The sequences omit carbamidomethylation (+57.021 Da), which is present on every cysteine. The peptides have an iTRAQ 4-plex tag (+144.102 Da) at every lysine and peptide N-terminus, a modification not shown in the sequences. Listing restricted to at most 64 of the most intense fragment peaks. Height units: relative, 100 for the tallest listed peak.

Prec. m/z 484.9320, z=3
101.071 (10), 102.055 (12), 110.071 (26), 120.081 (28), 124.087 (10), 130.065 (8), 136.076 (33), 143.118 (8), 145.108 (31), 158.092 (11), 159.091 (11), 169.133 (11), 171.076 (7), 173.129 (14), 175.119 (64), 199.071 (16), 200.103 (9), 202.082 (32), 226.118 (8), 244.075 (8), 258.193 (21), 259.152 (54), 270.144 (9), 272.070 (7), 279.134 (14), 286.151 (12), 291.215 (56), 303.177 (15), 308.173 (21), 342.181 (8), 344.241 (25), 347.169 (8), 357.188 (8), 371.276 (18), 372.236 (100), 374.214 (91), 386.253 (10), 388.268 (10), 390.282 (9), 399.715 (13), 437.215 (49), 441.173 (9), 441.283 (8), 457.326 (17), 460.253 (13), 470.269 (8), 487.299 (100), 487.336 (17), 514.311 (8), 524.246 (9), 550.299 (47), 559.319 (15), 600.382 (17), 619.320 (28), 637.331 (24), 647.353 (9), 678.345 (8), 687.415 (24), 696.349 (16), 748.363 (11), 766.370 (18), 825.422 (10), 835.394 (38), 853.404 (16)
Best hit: YEISESLLAQR, probability 99%
Modifications: only the fixed ones
Elemental formula: C61[13C]3H105N16[15N]O21
Precursor error: -0.0 ppm
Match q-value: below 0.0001
From protein: Synaptotagmin-like protein 4 (Sytl4, Q9R0Q1)
Position in protein: 432-442
Taxon: Mus musculus
Peaks accounted for: y4 = 487.299, y3 = 374.214, y1 = 175.119, b2 = 437.215, b3 = 550.299, b6-H2O = 835.394, immonium Y = 136.076, cleaved tag = 145.108, b4-H2O = 619.320, b4 = 637.331, y6 = 687.415, b1 = 308.173, b5 = 766.370, y5 = 600.382, b6 = 853.404, y2 = 303.177, y2-NH3 = 286.151, immonium E = 102.055, b5-H2O = 748.363, y1-NH3 = 158.092, immonium Q = 101.071, AQ internal = 200.103, y4-NH3 = 470.269, y3-NH3 = 357.188

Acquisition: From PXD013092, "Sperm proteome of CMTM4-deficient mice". Sample organism: Mus musculus. Sample details: material: sperm; itraq mix: Cmtm4 knockout and wild type. The enzyme used for digestion was trypsin. The spectra were recorded on Q Exactive.